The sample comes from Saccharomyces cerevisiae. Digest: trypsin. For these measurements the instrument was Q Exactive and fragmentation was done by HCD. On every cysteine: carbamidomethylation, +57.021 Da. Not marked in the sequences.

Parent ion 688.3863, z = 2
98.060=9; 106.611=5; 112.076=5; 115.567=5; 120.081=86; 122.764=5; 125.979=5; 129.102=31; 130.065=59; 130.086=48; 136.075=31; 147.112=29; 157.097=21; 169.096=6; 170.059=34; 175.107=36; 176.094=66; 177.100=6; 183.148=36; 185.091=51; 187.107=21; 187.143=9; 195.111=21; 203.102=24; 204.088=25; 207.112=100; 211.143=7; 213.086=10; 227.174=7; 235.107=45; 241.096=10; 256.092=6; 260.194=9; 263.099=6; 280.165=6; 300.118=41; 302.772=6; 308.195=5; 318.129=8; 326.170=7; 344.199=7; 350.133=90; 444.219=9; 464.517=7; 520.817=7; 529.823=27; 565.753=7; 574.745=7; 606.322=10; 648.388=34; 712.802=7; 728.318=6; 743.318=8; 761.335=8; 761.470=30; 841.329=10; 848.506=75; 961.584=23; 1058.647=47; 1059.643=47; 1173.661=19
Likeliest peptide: TTDPLSISTSLIK (prob. 99%)
Modified residues: none
Theoretical neutral mass: 1374.7606 Da
Explained intensity: 41%
Backbone bonds with an ion: 8 of 12
Species: Saccharomyces cerevisiae
Order not fixed by the main ion series: S8-L11
Peaks accounted for: y(1)-H2O at 129.10, y(1)-NH3 at 130.09, y(1) at 147.11, a(2) at 175.11, b(2)-H2O at 185.09, b(2) at 203.10, y(2) at 260.19, b(3)-H2O at 300.12, b(3) at 318.13, int. DPL at 326.17, y(10)-H2O++ at 520.82, y(10)++ at 529.82, y(6) at 648.39, y(7) at 761.47, y(8) at 848.51, y(9) at 961.58, y(10) at 1058.65, y(10) isotope at 1059.64, y(11) at 1173.66